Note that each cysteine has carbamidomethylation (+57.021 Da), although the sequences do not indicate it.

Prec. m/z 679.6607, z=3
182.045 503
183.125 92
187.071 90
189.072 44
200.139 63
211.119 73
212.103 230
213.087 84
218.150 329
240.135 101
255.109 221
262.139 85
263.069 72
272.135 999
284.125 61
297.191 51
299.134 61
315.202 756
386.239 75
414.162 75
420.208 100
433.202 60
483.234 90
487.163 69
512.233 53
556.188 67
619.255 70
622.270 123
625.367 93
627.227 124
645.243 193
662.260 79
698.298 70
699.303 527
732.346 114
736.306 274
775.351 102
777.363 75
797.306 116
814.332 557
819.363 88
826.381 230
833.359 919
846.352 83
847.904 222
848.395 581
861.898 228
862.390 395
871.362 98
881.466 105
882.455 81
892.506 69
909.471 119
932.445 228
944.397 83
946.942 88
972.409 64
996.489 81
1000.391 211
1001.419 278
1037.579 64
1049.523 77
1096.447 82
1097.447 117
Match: RDPNTDDGENAARPAAAPAK
How sure: very strong
Modifications: none
Formula: C82H133N29O32
Mass error: -3.4 ppm
Bonds covered: 10 of 19
Organism: Leishmania mexicana
Precursor neutral mass: 2035.960 Da
Explained peaks: 272.14: b2, 315.20: y3, 814.33: b7, 699.30: b6, 218.15: y2, 212.10: internal PN, 826.38: b16²⁺, 861.90: b17²⁺, 932.45: y19-NH3²⁺, 255.11: b2-NH3, 1000.39: b9, 797.31: b7-NH3, 240.14: internal PAA, 871.36: b8, 625.37: y7, 187.07: internal GE, 483.23: b4, 213.09: internal DP, 1096.45: b10-H2O, 386.24: y4, 698.30: b13-NH3²⁺, 1037.58: y11, 200.14: y2-H2O, 284.13: b5-NH3²⁺, 297.19: y3-H2O

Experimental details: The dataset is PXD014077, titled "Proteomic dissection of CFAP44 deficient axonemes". Species sampled: Leishmania mexicana MHOM/GT/2001/U1103. The proteins were cleaved with trypsin. Precursors were fragmented using HCD; instrument: Q Exactive.